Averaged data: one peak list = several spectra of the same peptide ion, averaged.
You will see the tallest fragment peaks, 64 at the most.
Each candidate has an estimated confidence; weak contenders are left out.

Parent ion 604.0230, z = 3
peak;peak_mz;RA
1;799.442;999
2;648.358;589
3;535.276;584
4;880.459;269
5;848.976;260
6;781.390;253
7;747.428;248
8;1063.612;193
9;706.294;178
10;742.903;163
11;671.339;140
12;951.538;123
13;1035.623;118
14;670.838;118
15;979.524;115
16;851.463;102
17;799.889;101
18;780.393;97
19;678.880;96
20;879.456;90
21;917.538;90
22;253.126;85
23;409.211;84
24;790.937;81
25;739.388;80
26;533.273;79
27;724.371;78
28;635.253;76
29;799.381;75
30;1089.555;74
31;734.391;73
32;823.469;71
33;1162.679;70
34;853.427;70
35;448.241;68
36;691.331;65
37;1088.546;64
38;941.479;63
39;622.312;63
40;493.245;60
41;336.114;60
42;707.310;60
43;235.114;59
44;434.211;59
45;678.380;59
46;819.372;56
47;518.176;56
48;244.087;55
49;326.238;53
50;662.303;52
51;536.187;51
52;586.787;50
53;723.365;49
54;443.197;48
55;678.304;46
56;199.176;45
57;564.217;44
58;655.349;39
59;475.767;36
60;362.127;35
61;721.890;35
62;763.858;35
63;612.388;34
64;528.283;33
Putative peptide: LVLERPNAGLVLSTTAR
ID confidence: 0.99
Alternative assignments: none close
Mods: none | Formula: C79H140N24O24 | Monoisotopic mass: 1809.0472 Da | Intensity explained: 51% | Bond coverage: 10 of 16 | Order taken from the database: R5-A8, T14-R17
Fragment annotation: 448.241 y4, 535.276 y5, 648.358 y6, 747.428 y7, 917.538 y9, 678.380 y13^2, 742.903 y14^2, 799.442 y15^2, 848.976 y16^2, 326.238 b3, 475.767 b9^2, 1063.612 b10, 1162.679 b11, 734.391 y14-NH3^2, 790.937 y15-NH3^2, 1035.623 a10, 678.880 y13^2 M+1

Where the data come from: The origin of the sample is Zea mays. Fragmentation = CID.